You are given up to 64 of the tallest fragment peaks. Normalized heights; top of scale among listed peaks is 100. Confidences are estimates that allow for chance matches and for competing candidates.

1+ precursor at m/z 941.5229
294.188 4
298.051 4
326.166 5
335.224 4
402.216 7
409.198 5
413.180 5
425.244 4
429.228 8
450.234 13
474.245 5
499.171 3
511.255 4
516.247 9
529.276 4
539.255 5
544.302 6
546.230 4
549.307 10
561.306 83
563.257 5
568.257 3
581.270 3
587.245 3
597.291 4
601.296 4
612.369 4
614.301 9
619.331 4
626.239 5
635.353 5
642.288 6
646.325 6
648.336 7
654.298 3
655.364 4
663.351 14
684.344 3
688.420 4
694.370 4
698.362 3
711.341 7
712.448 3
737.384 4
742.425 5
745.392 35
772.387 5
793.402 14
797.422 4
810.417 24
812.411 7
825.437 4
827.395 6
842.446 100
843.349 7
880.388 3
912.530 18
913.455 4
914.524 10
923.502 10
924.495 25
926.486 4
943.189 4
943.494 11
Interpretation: VPPSPANFI 0.99
Calculated mass: 940.5018 Da
Observed mass: 940.516 Da
Residues whose order the peaks leave open: P5-A6
Ions assigned: 450.234 (internal PPSPA); 549.307 (b6); 561.306 (y5); 614.301 (internal PSPANF); 635.353 (a7); 646.325 (b7-NH3); 648.336 (y6); 663.351 (b7); 745.392 (y7); 810.417 (b8); 842.446 (y8); 923.502 (p-H2O); 924.495 (p-NH3)

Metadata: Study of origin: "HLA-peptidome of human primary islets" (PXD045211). This one is from Homo sapiens. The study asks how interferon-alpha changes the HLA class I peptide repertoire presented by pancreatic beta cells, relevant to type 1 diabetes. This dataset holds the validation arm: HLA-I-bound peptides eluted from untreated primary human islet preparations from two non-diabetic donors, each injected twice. The sample: material: pancreatic islets; clinical group: non-diabetic donor; treatment: none (untreated); extract: HLA class I-bound peptides (W6/32 immunoprecipitation). Digestion: none; peptides measured without protease treatment. Tandem mass spectra were obtained on timsTOF SCP.